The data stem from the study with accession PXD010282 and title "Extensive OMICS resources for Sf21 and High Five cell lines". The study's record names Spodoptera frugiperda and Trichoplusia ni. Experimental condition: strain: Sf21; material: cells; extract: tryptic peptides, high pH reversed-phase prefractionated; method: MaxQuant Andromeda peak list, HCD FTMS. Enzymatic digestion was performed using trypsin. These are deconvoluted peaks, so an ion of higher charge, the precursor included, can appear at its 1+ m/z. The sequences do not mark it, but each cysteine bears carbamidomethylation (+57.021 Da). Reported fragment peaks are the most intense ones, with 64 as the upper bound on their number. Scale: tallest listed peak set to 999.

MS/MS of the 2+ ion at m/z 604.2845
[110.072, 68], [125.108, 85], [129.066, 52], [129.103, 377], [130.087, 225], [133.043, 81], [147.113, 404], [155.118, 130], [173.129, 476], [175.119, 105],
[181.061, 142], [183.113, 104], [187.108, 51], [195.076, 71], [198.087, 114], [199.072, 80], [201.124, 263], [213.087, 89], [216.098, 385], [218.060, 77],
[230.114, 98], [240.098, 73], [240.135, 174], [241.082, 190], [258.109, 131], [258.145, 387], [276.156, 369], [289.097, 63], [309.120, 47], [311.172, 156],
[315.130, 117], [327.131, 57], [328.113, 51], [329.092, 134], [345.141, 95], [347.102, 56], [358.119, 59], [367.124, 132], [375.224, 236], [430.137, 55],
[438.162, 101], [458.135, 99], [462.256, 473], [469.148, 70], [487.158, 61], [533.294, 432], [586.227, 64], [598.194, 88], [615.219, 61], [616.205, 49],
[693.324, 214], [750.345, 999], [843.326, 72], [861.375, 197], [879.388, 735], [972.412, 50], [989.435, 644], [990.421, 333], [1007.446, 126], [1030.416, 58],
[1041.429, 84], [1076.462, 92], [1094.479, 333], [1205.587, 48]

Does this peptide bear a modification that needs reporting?
No, there is none to report.

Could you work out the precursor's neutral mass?
The m/z less the proton mass (1.00728), all multiplied by 2, is 1206.554 Da.

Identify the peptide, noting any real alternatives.
LSQEGCASVEK
Certainty: almost certain, 99%

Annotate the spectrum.
147.113 → y1
276.156 → y2
375.224 → y3
462.256 → y4
533.294 → y5
693.324 → y6
750.345 → y7
879.388 → y8
1007.446 → y9
1094.479 → y10
201.124 → b2
129.103 → y1-H2O
130.087 → y1-NH3
258.145 → y2-H2O
861.375 → y8-H2O
989.435 → y9-H2O
990.421 → y9-NH3
1076.462 → y10-H2O
183.113 → b2-H2O
311.172 → b3-H2O
173.129 → a2
187.108 → int. SV
198.087 → int. SQ-H2O
216.098 → int. SQ
218.060 → int. GC
230.114 → int. QE-CO
240.098 → int. QE-H2O
258.109 → int. QE
289.097 → int. GCA
315.130 → int. QEG
327.131 → int. SQE-H2O
329.092 → int. EGC-H2O
345.141 → int. SQE
347.102 → int. EGC
133.043 → imm C(cam)

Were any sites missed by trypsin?
The peptide contains none.

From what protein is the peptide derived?
Telomere-associated protein RIF1 (LOC118266703, A0A9R0D0H2, Spodoptera frugiperda), residues 705 to 715; number of other genes with the same peptide: 1.

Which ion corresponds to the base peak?
The peak at m/z 750.345 is the ion y7, which here means the last 7 residues (GCASVEK), charge 1+.

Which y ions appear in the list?
y1, y2, y3, y4, y5, y6, y7, y8, y9 and y10.